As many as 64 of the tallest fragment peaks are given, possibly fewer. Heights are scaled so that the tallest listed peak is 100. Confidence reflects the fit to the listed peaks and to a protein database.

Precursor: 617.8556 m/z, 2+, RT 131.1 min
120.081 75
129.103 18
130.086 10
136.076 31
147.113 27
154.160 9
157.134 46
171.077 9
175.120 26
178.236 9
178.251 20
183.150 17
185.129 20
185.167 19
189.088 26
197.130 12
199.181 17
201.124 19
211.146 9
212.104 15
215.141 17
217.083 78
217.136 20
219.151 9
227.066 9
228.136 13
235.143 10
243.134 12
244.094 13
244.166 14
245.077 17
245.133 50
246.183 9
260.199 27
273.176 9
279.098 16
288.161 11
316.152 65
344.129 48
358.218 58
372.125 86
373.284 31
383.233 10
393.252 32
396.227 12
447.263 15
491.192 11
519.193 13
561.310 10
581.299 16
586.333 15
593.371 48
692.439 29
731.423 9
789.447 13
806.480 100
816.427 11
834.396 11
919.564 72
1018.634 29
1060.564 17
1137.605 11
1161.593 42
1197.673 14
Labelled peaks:
147.113	y1 +K
246.183	y2 +V
393.252	y3 +F
593.371	y5 +SI
692.439	y6 +V
806.480	y7 +N
919.564	y8 +I
1018.634	y9 +V
217.083	b2 +TD
316.152	b3 +V
129.103	y1-H2O
130.086	y1-NH3
789.447	y7-NH3
189.088	a2
447.263	int VSIF
120.081	Imm-F
Call: TDVINVSIFVK
P(correct): 0.99
Calculated monoisotopic mass: 1233.6969 Da; Explained intensity: 40%; From protein: Acetyl-CoA carboxylase (pod-2, H2L0M0); Location: 1185-1195; Protein's organism: Caenorhabditis elegans; Order not shown by the fragments: T1-D2, S7-I8

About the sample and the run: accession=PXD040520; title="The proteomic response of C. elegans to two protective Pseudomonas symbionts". Derived from Caenorhabditis elegans. Sample conditions: material: whole body; genotype: wild type; treatment: Pseudomonas lurida MYb11; time: 12 h post L4 (young adult); medium: peptone-free medium plates. The protease used was trypsin. Acquisition: HCD on Orbitrap Fusion Lumos.